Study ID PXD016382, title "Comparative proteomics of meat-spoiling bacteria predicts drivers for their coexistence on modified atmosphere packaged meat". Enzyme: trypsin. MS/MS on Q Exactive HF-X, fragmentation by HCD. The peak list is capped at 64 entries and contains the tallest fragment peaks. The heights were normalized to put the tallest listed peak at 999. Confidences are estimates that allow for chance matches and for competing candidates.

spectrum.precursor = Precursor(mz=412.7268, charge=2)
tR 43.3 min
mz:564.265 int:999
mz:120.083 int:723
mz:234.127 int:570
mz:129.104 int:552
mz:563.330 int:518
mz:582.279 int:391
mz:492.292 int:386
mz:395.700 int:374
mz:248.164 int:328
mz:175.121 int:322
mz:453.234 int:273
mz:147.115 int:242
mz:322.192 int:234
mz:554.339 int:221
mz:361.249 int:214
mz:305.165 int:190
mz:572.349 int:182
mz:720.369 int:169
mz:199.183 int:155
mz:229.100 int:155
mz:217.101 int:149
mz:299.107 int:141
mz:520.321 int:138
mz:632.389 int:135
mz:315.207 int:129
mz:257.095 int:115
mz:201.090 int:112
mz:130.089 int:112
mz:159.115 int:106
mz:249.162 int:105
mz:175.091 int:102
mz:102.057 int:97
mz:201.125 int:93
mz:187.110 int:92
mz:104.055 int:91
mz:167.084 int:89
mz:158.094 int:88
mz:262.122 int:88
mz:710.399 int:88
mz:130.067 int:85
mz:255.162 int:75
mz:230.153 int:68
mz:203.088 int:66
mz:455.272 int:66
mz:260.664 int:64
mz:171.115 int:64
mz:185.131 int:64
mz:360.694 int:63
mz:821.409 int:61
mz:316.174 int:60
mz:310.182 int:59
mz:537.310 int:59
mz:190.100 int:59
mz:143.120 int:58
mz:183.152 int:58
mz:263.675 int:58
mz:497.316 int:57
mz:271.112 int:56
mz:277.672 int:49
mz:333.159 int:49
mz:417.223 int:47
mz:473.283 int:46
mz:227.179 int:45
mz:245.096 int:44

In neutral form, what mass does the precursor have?
823.439 Da = 2 × (m/z − 1.00728).

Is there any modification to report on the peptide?
No reportable modification.

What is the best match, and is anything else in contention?
NFAMLTK (99%)

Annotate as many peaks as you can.
104.055	immonium M
120.083	immonium F
129.104	y1-H2O
130.089	y1-NH3
147.115	y1
230.153	y2-H2O
234.127	a2
245.096	b2-NH3
248.164	y2
262.122	b2
305.165	a3
316.174	AML internal
333.159	b3
361.249	y3
417.223	AMLT internal
492.292	y4
563.330	y5
710.399	y6

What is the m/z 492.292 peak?
m/z: 492.292 | Ion: y4 | Description: the last 4 residues (MLTK), charge 1+